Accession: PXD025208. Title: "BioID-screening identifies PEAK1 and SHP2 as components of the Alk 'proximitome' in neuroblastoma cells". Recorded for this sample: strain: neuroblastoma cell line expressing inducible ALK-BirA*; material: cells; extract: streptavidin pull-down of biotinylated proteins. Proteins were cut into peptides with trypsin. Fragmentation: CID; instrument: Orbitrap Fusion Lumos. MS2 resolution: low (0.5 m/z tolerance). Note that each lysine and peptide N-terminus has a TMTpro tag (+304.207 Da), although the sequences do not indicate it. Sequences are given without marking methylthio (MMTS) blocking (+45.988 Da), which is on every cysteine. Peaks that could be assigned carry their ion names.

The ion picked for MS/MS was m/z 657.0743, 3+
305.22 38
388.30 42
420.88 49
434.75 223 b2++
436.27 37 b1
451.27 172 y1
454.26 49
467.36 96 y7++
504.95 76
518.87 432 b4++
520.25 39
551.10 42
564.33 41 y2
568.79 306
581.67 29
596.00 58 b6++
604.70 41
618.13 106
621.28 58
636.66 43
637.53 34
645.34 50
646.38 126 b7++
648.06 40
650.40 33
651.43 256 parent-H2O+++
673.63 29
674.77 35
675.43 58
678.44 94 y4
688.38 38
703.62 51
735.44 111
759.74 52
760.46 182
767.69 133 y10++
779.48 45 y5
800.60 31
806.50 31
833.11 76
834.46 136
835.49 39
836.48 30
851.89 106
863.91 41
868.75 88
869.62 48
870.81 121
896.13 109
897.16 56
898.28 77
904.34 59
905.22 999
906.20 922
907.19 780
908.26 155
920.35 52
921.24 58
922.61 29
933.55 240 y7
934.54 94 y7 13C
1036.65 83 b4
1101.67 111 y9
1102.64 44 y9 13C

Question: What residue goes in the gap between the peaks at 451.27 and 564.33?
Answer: For a gap of 113.06, the match is leucine or isoleucine (L/I), with residue mass 113.08.

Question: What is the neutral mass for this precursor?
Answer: 1968.201 Da, the result of (m/z minus 1.00728) times 3.

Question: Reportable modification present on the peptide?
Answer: No, nothing to report.

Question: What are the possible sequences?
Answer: MKPAPGTGGLK
Match confidence: 0.99